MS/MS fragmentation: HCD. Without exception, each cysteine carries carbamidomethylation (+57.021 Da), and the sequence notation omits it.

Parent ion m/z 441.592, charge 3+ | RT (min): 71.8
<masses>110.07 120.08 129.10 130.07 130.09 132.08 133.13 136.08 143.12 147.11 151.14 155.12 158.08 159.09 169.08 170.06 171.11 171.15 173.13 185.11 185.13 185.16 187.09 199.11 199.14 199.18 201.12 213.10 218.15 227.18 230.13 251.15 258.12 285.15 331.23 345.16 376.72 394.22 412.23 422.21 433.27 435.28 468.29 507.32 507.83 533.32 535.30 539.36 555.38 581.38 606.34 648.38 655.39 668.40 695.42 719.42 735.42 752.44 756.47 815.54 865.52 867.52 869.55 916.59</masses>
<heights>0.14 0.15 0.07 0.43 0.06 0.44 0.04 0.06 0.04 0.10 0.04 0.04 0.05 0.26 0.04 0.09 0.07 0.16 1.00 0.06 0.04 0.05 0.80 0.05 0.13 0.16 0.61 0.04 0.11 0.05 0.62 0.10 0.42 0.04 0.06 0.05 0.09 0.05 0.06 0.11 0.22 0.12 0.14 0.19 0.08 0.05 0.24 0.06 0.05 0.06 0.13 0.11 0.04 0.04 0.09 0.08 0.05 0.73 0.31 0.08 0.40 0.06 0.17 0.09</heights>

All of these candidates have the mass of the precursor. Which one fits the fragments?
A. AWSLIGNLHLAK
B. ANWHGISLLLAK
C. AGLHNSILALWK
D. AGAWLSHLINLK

Answer: A

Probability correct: 0.99
Peaks accounted for:
mz,ion
110.07,imm. H
129.10,y1-H2O
130.09,y1-NH3
143.12,internal-IG-CO
147.11,y1
159.09,imm. W
171.11,internal-IG
185.13,internal-LA
199.18,internal-LI-CO
201.12,y2-NH3
218.15,y2
227.18,internal-LI
230.13,a2
251.15,internal-LH
258.12,b2
285.15,internal-IGN
331.23,y3
345.16,b3
376.72,y7++
422.21,internal-GNLH
433.27,y8++
468.29,y4
533.32,y10++
581.38,y5
695.42,y6
735.42,y7-NH3
752.44,y7
865.52,y8